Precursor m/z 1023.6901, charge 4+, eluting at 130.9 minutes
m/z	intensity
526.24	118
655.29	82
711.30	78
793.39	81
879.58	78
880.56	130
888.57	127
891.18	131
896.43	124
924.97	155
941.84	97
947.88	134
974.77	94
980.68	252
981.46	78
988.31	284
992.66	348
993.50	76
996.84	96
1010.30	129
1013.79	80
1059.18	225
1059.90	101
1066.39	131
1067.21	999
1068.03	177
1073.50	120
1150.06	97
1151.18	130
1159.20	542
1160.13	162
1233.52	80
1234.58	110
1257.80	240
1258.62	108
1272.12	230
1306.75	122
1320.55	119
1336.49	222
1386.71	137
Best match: (+229.16)-FEASESP(+15.99)C(+57.02)LEC(+57.02)PEHTLPSPEGATSC(+57.02)EC(+57.02)EEGFFR, 0.20 / (+229.16)-FEASESPC(+57.02)LEC(+57.02)P(+15.99)EHTLPSPEGATSC(+57.02)EC(+57.02)EEGFFR, 0.10
Neutral mass: 4090.731 Da
Assigned peaks (first sequence): 526.24 y4, 655.29 y5, 711.30 y11^2, 793.39 b5, 879.58 y15-H2O^2, 880.56 b6, 888.57 y15^2, 980.68 y17^2 or y25^3, 1067.21 b16^2, 1073.50 y8, 1150.06 b18-H2O^2, 1159.20 b18^2, 1233.52 y9, 1272.12 b20^2, 1320.55 y10, 1336.49 b22^2, 1386.71 b23^2

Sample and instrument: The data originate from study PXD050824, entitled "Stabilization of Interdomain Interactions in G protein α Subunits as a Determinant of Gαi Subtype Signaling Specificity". Organism of origin: Homo sapiens. Proximity-labeling proteomics compared the interaction partners of the closely related G protein subunits Gαi1 and Gαi2 to explain why Gαi1 engages targets such as PDZ-RhoGEF more strongly. Labeled proteins were digested on bead, multiplexed with TMT 11-plex and fractionated, so each run mixes all conditions. For digestion, trypsin was used. The measurements used Orbitrap Fusion as the mass spectrometer and CID for fragmentation. Expect fragment mass errors of up to 0.5 m/z.